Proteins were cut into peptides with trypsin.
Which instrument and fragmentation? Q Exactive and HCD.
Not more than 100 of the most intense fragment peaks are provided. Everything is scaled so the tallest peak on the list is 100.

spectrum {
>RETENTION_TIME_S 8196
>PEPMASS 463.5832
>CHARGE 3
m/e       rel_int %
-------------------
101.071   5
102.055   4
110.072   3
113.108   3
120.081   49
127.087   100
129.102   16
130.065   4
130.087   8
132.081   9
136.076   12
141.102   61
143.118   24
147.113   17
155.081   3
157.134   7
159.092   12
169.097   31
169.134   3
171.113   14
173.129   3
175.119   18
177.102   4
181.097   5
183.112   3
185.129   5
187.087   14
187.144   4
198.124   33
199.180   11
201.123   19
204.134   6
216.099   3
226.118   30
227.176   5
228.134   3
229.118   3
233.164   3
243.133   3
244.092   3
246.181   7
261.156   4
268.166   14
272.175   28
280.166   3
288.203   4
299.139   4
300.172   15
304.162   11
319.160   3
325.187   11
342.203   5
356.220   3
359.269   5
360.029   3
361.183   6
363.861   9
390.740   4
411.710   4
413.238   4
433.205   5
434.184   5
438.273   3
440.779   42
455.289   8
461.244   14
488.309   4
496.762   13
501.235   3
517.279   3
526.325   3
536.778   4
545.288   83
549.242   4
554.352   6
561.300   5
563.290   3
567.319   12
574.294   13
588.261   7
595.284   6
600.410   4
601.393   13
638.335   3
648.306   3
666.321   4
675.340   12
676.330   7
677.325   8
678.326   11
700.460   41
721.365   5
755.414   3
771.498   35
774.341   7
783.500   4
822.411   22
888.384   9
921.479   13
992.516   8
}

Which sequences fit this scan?
1) LWPAVFNKEER 0.99

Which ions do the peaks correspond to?
y1 = 175.12; y2 = 304.16; y3 = 433.21; y4 = 561.30; y5 = 675.34; y6 = 822.41; y6 2+ = 411.71; y7 = 921.48; y7 2+ = 461.24; y8 = 992.52; y8 2+ = 496.76; y9 2+ = 545.29; y9 3+ = 363.86; b2 = 300.17; y9-NH3 2+ = 536.78; a2 = 272.18; int. PAV = 268.17; imm(E) = 102.06; imm(F) = 120.08; imm(W) = 159.09